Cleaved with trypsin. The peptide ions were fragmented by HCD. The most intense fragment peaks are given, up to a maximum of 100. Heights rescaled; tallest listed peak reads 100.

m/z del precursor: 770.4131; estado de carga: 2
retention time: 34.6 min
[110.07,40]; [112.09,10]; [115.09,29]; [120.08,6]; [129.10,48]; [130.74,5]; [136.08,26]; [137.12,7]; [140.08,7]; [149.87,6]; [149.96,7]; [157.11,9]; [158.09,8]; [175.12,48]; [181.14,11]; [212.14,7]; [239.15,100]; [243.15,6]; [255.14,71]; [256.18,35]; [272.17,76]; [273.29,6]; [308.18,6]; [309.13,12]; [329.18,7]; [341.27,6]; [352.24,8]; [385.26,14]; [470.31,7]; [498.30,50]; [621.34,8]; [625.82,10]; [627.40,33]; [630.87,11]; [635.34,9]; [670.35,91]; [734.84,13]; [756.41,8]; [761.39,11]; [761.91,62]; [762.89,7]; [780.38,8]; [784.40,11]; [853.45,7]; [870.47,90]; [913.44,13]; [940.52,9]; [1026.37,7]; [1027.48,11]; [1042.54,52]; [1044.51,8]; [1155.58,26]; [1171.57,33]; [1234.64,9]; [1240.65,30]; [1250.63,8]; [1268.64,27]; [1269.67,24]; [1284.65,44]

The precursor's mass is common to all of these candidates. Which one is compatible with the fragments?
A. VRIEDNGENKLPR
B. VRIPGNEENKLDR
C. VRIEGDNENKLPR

C, sequence VRIEGDNENKLPR. Compare the matched b and y ions: 14 for A, 4 for B and 16 for C.

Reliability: high
Explained peaks: imm R-17 at 112.09, y1-18 at 157.11, y1-17 at 158.09, y1 at 175.12, b2-17 at 239.15, y2-17 at 255.14, b2 at 256.18, y2 at 272.17, a3 at 341.27, b3-17 at 352.24, y3 at 385.26, a4 at 470.31, b4 at 498.30, b11-18^2+ at 625.82, y5 at 627.40, b6 at 670.35, p-17^2+ at 761.91, b7 at 784.40, y7-17 at 853.45, y7 at 870.47, b8 at 913.44, b9 at 1027.48, y9 at 1042.54, b10 at 1155.58, y10 at 1171.57, a11 at 1240.65, b11-18 at 1250.63, b11 at 1268.64, y11 at 1284.65